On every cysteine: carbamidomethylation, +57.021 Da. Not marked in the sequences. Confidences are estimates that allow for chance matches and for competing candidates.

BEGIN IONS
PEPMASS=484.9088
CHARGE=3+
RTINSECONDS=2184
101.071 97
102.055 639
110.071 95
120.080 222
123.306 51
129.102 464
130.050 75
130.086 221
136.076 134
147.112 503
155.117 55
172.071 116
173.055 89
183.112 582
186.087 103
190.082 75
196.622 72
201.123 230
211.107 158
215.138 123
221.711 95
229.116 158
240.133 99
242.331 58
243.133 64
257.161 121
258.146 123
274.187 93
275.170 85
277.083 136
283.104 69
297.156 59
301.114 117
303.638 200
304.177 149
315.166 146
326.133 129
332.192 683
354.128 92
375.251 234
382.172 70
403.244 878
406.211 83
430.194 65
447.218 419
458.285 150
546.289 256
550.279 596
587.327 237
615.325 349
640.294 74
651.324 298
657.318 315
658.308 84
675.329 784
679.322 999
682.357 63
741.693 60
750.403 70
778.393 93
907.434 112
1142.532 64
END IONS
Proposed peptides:
- RFVM(+15.99)EVEVDGQK - 0.99
Molecular formula: C62H101N17O21S
Bond coverage: 10 of 11
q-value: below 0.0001
Measured neutral mass: 1451.705 Da
Residues whose order the peaks leave open: R1-F2
Fragment annotation: 147.112 = y1 | 275.170 = y2 | 332.192 = y3 | 447.218 = y4 | 546.289 = y5 | 675.329 = y6 | 304.177 = b2 | 403.244 = b3 | 550.279 = b4 | 679.322 = b5 | 778.393 = b6 | 907.434 = b7 | 129.102 = y1-H2O | 130.086 = y1-NH3 | 257.161 = y2-H2O | 258.146 = y2-NH3 | 315.166 = y3-NH3 | 430.194 = y4-NH3 | 657.318 = y6-H2O | 658.308 = y6-NH3 | 640.294 = y11-NH3²⁺ | 615.325 = b5-CH4SO | 375.251 = a3 | 651.324 = a5 | 173.055 = internal DG | 186.087 = internal GQ | 201.123 = internal EV-CO | 211.107 = internal EV-H2O | 229.116 = internal EV | 277.083 = internal M(+15.99)E | 301.114 = internal DGQ | 101.071 = Q immonium | 102.055 = E immonium | 120.080 = F immonium

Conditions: Species in the dataset: Caenorhabditis elegans and Homo sapiens. Proteolysis: trypsin. Which instrument and fragmentation? Q Exactive HF and HCD.